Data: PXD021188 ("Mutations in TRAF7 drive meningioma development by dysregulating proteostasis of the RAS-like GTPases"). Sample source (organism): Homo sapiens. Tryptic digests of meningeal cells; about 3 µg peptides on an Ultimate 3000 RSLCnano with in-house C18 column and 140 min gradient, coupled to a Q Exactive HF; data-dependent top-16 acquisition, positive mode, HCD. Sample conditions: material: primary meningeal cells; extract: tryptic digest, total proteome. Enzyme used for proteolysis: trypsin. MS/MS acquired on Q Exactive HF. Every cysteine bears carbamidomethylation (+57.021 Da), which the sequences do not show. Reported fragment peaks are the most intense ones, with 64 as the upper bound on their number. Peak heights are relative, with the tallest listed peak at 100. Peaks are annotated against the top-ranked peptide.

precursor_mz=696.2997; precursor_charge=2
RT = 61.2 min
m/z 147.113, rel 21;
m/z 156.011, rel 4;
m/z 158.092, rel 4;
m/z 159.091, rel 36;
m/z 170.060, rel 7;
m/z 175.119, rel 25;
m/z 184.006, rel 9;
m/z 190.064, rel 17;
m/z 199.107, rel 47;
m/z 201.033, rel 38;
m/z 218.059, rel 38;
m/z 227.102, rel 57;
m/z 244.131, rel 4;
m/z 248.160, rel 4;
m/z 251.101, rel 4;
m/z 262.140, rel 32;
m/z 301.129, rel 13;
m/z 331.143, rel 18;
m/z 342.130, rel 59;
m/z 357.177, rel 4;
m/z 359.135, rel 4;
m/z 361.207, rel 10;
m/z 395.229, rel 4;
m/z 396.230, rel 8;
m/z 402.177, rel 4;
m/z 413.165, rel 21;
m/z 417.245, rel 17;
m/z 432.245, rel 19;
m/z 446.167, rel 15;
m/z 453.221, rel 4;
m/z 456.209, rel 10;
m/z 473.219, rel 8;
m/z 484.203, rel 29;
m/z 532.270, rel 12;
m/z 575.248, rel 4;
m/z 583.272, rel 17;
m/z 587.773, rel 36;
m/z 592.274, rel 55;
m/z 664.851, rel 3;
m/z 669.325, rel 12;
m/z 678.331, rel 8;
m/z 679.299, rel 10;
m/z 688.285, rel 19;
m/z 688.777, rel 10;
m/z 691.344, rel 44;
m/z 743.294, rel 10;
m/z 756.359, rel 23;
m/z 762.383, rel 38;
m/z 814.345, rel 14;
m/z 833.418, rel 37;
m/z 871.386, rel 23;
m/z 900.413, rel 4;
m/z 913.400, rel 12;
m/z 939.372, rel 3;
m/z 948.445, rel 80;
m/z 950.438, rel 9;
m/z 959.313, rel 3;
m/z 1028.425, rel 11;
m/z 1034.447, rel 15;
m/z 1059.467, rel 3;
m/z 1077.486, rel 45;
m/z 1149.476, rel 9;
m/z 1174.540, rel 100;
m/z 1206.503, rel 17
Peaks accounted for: y1+ +K at 147.113 | y2+ +D at 262.140 | y3+ +V at 361.207 | y4+ +A at 432.245 | y5+ +C at 592.274 | y6+ +V at 691.344 | y7+ +A at 762.383 | y8+ +A at 833.418 | y9+ +D at 948.445 | y10+ +E at 1077.486 | y11+ +P at 1174.540 | y11++ at 587.773 | b2+ +GC at 218.059 | y2-H2O+ at 244.131 | y5-NH3+ at 575.248 | y10-H2O+ at 1059.467 | a2+ at 190.064 | internal PE-CO at 199.107 | internal PE at 227.102 | internal AVC at 331.143 | internal PED at 342.130 | internal DAAV at 357.177 | internal PEDA at 413.165 | internal CAVD at 446.167 | internal PEDAA at 484.203 | internal PEDAAV at 583.272
First choice: GCPEDAAVCAVDK (0.99)
Mods: only the fixed ones
Protein's organism: Homo sapiens
Neutral mass: 1390.585 Da
Order taken from the database: G1-C2